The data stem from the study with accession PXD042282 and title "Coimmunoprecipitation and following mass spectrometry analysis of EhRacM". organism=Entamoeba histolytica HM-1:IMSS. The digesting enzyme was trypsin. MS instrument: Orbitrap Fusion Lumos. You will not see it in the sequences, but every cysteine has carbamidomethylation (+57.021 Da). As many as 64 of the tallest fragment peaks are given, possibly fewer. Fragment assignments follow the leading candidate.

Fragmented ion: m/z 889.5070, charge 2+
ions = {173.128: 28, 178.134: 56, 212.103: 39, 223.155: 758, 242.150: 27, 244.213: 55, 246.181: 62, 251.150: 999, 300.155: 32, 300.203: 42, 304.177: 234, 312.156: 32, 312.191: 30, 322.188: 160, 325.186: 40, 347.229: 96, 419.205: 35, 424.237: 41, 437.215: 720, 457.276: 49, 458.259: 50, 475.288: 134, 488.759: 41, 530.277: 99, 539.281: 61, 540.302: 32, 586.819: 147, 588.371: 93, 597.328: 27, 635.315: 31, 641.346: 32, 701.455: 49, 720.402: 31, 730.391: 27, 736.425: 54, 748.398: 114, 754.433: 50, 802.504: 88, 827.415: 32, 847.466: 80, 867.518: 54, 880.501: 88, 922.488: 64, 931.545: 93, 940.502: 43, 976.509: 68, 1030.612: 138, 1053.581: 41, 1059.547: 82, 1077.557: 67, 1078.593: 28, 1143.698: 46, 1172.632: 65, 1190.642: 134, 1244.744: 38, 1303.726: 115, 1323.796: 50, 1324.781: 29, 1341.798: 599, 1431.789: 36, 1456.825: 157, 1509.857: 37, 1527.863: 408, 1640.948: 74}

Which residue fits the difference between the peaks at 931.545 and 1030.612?
Taking the difference yields 99.067, in agreement with valine (V), residue mass 99.068.

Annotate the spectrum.
b2 (251.150), a2 (223.155), b4 (437.215), y12 (1341.798), y14 (1527.863), b3-H2O (304.177), b3 (322.188), y13 (1456.825), b11-H2O^2+ (586.819), y9 (1030.612), b11 (1190.642), y4 (475.288), b12 (1303.726), b7 (748.398), b10-H2O^2+ (530.277), y3 (347.229), y5 (588.371), y8 (931.545), y7 (802.504), precursor-H2O^2+ (880.501), b10-H2O (1059.547), b8 (847.466), y15 (1640.948), b9 (976.509), b10 (1077.557), b11-H2O (1172.632), y2 (246.181), b10^2+ (539.281), y12-H2O (1323.796), y4-NH3 (458.259), y4-H2O (457.276), y6 (701.455), y10 (1143.698), b9^2+ (488.759), b8^2+ (424.237), y11 (1244.744), y14-H2O (1509.857), b13 (1431.789), b4-H2O (419.205), int. PTIVET (641.346), int. PTIVE (540.302), int. LAD (300.155), y13-NH3^2+ (720.402), b6 (635.315), int. PTI (312.191), y12-NH3 (1324.781), int. IQ (242.150), b7-H2O (730.391)

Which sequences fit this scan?
HLADPTIVETLIQTVK (confidence 0.99)

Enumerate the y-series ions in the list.
y2, y3, y4, y5, y6, y7, y8, y9, y10, y11, y12, y13, y14 and y15.

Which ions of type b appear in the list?
b2, b3, b4, b6, b7, b8, b9, b10, b11, b12 and b13.

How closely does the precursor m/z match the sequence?
Compared with the calculated m/z (889.5066), the error amounts to +0.5 ppm.

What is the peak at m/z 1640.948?
That peak, m/z 1640.948, is y15: the last 15 residues (LADPTIVETLIQTVK), charge 1+.